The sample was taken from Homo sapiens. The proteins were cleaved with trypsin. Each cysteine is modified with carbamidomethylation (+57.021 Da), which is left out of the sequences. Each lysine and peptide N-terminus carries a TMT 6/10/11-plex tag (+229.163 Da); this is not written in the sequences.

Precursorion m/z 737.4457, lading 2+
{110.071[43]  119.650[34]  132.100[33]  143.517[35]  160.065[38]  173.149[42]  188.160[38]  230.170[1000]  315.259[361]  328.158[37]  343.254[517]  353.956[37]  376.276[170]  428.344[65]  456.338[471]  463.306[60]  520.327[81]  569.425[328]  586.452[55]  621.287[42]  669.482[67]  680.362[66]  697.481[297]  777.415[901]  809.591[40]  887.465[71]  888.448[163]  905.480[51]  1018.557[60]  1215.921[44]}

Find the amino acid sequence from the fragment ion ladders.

Precursor m/z 737.4457, charge 2+, neutral mass 1472.877 Da.

y ions: C-terminus first, starting mass water plus a proton (19.018):
y1 376.276: +357.258 = K(+229.16)
y2 463.306: +87.030 = S
y3 520.327: +57.021 = G
y4 680.362: +160.035 = C(+57.02)
y5 777.415: +97.053 = P
y6 905.480: +128.065 = Q
y7 1018.557: +113.077 = L/I
From the end of the y ladder to the whole peptide (MH+): 455.33 = tentatively L/I + L/I, after taking off the terminal +229.16

b-ion ladder, read starting at the N-terminus, from a single proton (1.007):
b1 343.254: +342.247 = L/I with the terminal +229.16
b2 456.338: +113.084 = L/I
b3 569.425: +113.087 = L/I
b4 697.481: +128.056 = Q

Sequence matched: IILQPCGSK (theoretical mass 1472.879 Da). Caveat: nothing in these steps tells L from I.

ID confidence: 0.99
Interpreted peaks: 230.170 cleaved tag, 315.259 a1, 343.254 b1, 376.276 y1, 428.344 a2, 456.338 b2, 463.306 y2, 520.327 y3, 569.425 b3, 669.482 a4, 680.362 y4, 697.481 b4, 777.415 y5, 887.465 y6-H2O, 888.448 y6-NH3, 905.480 y6, 1018.557 y7